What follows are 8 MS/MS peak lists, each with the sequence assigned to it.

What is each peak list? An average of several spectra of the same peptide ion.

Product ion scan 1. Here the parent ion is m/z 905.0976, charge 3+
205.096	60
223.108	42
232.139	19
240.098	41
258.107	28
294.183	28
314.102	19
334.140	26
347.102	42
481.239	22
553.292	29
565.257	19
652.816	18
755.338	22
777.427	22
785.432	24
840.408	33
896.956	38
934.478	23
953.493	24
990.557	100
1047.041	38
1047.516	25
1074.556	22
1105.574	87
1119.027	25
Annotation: 294.183 -> y2 +FK | 777.427 -> y6 | 990.557 -> y8 +GR | 1105.574 -> y9 +N(deam) | 553.292 -> y9²⁺ | 840.408 -> y14²⁺ | 896.956 -> y15²⁺ +L | 953.493 -> y16²⁺ +L | 205.096 -> b2 +GF | 334.140 -> b3 +E | 240.098 -> int EQ-H2O | 258.107 -> int EQ | 347.102 -> int C(cam)GE
Top candidate: GFEQC(cam)GELLSENMIN(deam)GRPIC(cam)LFK
Estimated confidence: 90%
Share of listed intensity explained: 63%
Bond coverage: 9 of 22

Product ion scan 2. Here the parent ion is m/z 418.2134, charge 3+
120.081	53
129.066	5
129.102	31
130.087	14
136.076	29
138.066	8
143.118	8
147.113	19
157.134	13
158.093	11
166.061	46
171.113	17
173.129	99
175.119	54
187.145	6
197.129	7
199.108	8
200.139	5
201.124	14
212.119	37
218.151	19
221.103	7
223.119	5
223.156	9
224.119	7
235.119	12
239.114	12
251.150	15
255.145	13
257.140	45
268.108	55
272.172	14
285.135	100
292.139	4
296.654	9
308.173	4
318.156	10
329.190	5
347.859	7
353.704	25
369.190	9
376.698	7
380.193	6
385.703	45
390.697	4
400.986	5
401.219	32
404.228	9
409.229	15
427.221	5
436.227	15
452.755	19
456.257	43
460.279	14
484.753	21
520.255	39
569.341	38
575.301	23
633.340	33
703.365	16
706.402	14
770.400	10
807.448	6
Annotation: 175.119 -> y1 +R | 272.172 -> y2 +P | 520.255 -> y4 +TM(ox) | 633.340 -> y5 +L | 770.400 -> y6 +H | 385.703 -> y6²⁺ | 436.227 -> y7²⁺ +T | 484.753 -> y8²⁺ +P | 369.190 -> y9³⁺ +H | 285.135 -> b2 +FH | 158.093 -> y1-NH3 | 255.145 -> y2-NH3 | 456.257 -> y4-CH4SO | 569.341 -> y5-CH4SO | 706.402 -> y6-CH4SO | 353.704 -> y6-CH4SO²⁺ | 376.698 -> y6-H2O²⁺ | 807.448 -> y7-CH4SO | 404.228 -> y7-CH4SO²⁺ | 427.221 -> y7-H2O²⁺ | 452.755 -> y8-CH4SO²⁺ | 257.140 -> a2 | 120.081 -> imm(F)
Top candidate: FHPTHLTM(ox)PR
Estimated confidence: 99%
Share of listed intensity explained: 49%
Bond coverage: 8 of 9

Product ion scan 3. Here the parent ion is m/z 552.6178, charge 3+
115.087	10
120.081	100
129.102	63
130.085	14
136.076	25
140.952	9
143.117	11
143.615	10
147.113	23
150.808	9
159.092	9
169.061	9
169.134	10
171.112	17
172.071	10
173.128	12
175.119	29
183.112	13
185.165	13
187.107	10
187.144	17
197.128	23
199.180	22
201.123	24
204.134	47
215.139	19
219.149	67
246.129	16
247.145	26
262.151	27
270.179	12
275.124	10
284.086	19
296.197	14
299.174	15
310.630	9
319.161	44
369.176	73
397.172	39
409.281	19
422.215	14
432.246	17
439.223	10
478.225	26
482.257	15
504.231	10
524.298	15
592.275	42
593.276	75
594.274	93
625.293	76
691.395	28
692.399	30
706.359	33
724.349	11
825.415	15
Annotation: 175.119 -> y1 +R | 262.151 -> y2 +S | 478.225 -> y4 +SE | 625.293 -> y5 +F | 825.415 -> y7 +TV | 247.145 -> b2 +FV | 219.149 -> a2 | 120.081 -> imm(F)
Top candidate: FVITANGQTVFSESR
Estimated confidence: 99%
Share of listed intensity explained: 25%
Bond coverage: 6 of 14

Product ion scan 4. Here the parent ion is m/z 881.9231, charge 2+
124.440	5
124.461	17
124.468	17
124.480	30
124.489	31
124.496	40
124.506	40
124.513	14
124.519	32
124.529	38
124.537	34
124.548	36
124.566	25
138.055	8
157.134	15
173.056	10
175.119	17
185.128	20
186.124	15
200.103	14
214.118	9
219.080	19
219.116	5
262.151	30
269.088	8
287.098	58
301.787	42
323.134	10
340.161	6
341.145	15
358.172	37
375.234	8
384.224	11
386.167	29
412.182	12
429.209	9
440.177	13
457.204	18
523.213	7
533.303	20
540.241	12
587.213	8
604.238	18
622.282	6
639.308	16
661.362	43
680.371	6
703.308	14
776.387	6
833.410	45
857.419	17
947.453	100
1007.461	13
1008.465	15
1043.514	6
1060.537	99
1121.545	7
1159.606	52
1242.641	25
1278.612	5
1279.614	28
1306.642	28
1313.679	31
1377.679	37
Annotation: 175.119 -> y1 +R | 262.151 -> y2 +S | 375.234 -> y3 +I | 533.303 -> y5 +GT | 661.362 -> y6 +Q | 776.387 -> y7 +D | 833.410 -> y8 +G | 947.453 -> y9 +N | 1060.537 -> y10 +I | 1159.606 -> y11 +V | 1306.642 -> y12 +M(ox) | 1377.679 -> y13 +A | 173.056 -> b2 +GD | 287.098 -> b3 +N | 386.167 -> b4 +V | 457.204 -> b5 +A | 604.238 -> b6 +M(ox) | 703.308 -> b7 +V | 1043.514 -> y10-NH3 | 1242.641 -> y12-CH4SO | 1313.679 -> y13-CH4SO | 269.088 -> b3-H2O | 440.177 -> b5-NH3 | 540.241 -> b6-CH4SO | 587.213 -> b6-NH3 | 639.308 -> b7-CH4SO | 358.172 -> a4 | 429.209 -> a5 | 186.124 -> int NV-CO | 214.118 -> int NV | 219.080 -> int AM(ox) | 384.224 -> int VING
Top candidate: GDNVAM(ox)VINGDQGTISR
Estimated confidence: 99%
Share of listed intensity explained: 58%
Bond coverage: 14 of 16

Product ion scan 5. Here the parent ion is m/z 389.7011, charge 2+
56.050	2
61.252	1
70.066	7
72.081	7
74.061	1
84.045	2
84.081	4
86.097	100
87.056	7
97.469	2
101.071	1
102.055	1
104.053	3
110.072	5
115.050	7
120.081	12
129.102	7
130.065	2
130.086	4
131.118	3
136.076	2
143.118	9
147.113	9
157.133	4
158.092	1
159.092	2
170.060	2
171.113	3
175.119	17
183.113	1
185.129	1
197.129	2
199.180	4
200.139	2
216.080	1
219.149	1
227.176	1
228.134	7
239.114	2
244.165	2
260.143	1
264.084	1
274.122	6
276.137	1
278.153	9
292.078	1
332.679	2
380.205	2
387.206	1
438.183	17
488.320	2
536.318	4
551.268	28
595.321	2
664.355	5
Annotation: 147.113 -> y1 +K | 278.153 -> y2 +M | 438.183 -> y3 +C(cam) | 551.268 -> y4 +L | 276.137 -> y4²⁺ | 664.355 -> y5 +L | 332.679 -> y5²⁺ | 115.050 -> b2 +GG | 228.134 -> b3 +L | 129.102 -> y1-H2O | 130.086 -> y1-NH3 | 260.143 -> y2-H2O | 87.056 -> a2 | 200.139 -> a3 | 143.118 -> int GL-CO | 171.113 -> int GL | 199.180 -> int LL-CO | 227.176 -> int LL | 264.084 -> int C(cam)M-CO | 274.122 -> int LC(cam) | 292.078 -> int C(cam)M | 387.206 -> int LLC(cam) | 84.081 -> imm(K-NH3) | 86.097 -> imm(L/I) | 104.053 -> imm(M)
Top candidate: GGLLC(cam)MK
Estimated confidence: 99%
Share of listed intensity explained: 72%
Bond coverage: 5 of 6

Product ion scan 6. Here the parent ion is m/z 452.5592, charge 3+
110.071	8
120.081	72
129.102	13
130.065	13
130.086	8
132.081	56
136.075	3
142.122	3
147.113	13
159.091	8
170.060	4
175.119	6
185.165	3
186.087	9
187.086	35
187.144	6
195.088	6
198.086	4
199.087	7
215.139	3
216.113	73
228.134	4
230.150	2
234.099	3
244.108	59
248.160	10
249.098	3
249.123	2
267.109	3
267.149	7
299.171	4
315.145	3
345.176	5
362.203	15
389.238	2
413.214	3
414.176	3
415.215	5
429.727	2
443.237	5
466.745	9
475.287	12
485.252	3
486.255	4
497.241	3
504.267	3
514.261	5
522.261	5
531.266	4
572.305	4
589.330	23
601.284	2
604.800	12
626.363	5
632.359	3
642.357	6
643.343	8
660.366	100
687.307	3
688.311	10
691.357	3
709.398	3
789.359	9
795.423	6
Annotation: 147.113 -> y1 +K | 389.238 -> y3 +LE | 504.267 -> y4 +D | 632.359 -> y5 +K | 795.423 -> y6 +Y | 466.745 -> y7²⁺ +H | 531.266 -> y8²⁺ +E | 604.800 -> y9²⁺ +F | 129.102 -> y1-H2O | 130.086 -> y1-NH3 | 486.255 -> y4-H2O | 522.261 -> y8-H2O²⁺ | 267.149 -> a2 | 414.176 -> int FEH | 110.071 -> imm(H) | 120.081 -> imm(F) | 136.075 -> imm(Y)
Top candidate: FFEHYKDLEK
Estimated confidence: 99%
Share of listed intensity explained: 24%
Bond coverage: 8 of 9

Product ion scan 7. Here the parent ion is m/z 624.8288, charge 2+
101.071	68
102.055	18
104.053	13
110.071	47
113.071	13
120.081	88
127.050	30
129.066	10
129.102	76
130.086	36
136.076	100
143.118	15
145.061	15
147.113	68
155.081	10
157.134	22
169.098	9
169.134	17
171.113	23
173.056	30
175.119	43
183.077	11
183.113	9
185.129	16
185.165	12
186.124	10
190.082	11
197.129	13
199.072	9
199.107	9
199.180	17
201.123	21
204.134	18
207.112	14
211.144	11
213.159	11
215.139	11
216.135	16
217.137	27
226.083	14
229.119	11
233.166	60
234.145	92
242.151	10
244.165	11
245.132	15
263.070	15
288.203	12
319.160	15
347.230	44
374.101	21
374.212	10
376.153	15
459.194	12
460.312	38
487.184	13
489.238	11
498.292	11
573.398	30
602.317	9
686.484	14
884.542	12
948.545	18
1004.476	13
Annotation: 147.113 -> y1 +K | 234.145 -> y2 +S | 347.230 -> y3 +L | 460.312 -> y4 +L | 573.398 -> y5 +L | 686.484 -> y6 +I | 948.545 -> y8 +DM(ox) | 173.056 -> b2 +GD | 129.102 -> y1-H2O | 130.086 -> y1-NH3 | 216.135 -> y2-H2O | 884.542 -> y8-CH4SO | 145.061 -> a2 | 374.212 -> int M(ox)IL | 376.153 -> int DM(ox)I | 489.238 -> int DM(ox)IL | 101.071 -> imm(Q) | 104.053 -> imm(M)
Top candidate: GDQDM(ox)ILLLSK
Estimated confidence: 99%
Share of listed intensity explained: 40%
Bond coverage: 8 of 10

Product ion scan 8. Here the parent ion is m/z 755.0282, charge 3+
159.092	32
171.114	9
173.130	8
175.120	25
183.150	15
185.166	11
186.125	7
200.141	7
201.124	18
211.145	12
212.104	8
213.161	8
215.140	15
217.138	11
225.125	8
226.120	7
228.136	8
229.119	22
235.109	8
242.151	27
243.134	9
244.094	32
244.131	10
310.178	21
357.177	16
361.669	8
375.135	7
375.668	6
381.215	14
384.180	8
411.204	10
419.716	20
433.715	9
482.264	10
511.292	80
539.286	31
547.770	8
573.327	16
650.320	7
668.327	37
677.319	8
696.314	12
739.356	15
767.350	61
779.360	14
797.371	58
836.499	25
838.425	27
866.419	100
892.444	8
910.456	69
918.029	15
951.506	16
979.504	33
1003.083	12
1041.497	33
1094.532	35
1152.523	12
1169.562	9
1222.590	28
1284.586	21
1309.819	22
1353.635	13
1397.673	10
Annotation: 310.178 -> y2 +YK | 381.215 -> y3 +A | 482.264 -> y4 +T | 539.286 -> y5 +G | 668.327 -> y6 +E | 797.371 -> y7 +E | 910.456 -> y8 +L | 1041.497 -> y9 +M | 1169.562 -> y10 +Q | 1284.586 -> y11 +D | 1397.673 -> y12 +I | 696.314 -> b5 | 767.350 -> b6 +A | 384.180 -> b6²⁺ | 866.419 -> b7 +V | 433.715 -> b7²⁺ | 979.504 -> b8 +I | 1094.532 -> b9 +D | 547.770 -> b9²⁺ | 1222.590 -> b10 +Q | 1353.635 -> b11 +M | 677.319 -> b11²⁺ | 650.320 -> y6-H2O | 779.360 -> y7-H2O | 892.444 -> y8-H2O | 1152.523 -> y10-NH3 | 375.668 -> b6-NH3²⁺ | 235.109 -> a2 | 739.356 -> a6 | 838.425 -> a7 | 951.506 -> a8 | 171.114 -> int AV | 185.166 -> int VI-CO | 201.124 -> int ID-CO | 213.161 -> int VI | 215.140 -> int LE-CO | 225.125 -> int LE-H2O | 229.119 -> int ID | 243.134 -> int LE | 244.094 -> int DQ | 357.177 -> int IDQ | 375.135 -> int DQM
Top candidate: FDRYNAVIDQMLEEGTAYK
Estimated confidence: 99%
Share of listed intensity explained: 70%
Bond coverage: 13 of 18

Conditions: Taxon: Escherichia coli. Fragment ions were generated by HCD.